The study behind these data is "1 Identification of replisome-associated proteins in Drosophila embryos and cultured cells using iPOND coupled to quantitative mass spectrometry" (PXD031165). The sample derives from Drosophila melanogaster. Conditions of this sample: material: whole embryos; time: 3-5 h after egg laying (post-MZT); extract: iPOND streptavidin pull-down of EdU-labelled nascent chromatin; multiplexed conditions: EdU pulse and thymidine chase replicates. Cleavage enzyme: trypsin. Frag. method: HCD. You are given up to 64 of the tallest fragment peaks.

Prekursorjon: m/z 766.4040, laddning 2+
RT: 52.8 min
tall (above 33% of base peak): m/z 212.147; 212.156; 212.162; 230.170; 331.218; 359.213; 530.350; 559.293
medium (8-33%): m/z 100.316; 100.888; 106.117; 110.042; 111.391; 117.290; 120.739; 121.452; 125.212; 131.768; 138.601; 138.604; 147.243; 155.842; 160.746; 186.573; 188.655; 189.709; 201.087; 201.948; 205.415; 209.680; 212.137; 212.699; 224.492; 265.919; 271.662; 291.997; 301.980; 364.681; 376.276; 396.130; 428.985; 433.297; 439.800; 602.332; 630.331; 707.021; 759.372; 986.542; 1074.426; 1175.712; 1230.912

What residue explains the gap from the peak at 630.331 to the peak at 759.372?
Gap of 129.041 observed, consistent with residue mass 129.043 for glutamate (E).

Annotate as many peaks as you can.
- y1, 376.276
- y2, 433.297
- y3, 530.350
- b1, 359.213
- b3, 559.293
- b4, 630.331
- b5, 759.372
- a1, 331.218
- a4, 602.332
- whole tag, 230.170

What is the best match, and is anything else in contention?
#1 (tmt)-EAEAENEPGK(tmt) - almost certain, 99%